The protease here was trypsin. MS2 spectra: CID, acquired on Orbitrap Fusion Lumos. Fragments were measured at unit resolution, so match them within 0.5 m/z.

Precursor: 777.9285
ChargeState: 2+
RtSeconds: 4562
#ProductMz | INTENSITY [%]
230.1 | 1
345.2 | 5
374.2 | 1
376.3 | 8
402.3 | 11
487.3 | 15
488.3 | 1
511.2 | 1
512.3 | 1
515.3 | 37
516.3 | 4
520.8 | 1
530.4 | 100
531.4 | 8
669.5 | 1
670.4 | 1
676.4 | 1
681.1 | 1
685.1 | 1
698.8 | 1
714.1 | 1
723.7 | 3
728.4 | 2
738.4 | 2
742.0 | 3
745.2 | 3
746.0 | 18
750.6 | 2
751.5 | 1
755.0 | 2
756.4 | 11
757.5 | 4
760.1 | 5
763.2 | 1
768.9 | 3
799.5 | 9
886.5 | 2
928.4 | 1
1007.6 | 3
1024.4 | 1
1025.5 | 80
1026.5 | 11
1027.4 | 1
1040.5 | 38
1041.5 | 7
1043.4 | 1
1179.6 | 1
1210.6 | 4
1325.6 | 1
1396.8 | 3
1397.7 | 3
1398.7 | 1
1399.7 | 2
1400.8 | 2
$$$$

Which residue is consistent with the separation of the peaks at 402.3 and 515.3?
Gap 113.0: leucine or isoleucine (L/I), residue mass 113.1.

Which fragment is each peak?
y1 = 376.3, y3 = 530.4, y6 = 799.5, y9 = 1040.5, y11 = 1210.6, b1 = 345.2, b2 = 402.3, b3 = 515.3, b6 = 756.4, b9 = 1025.5, b11 = 1179.6, b6-H2O = 738.4, b9-H2O = 1007.6, a3 = 487.3, prec-H2O++ = 768.9, b3 isotope = 516.3, y3 isotope = 531.4, b6 isotope = 757.5, b9 isotope = 1026.5, y9 isotope = 1041.5

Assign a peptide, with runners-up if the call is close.
(tmt)-DGIPGSPGDPGK(tmt) (99%)

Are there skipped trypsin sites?
None.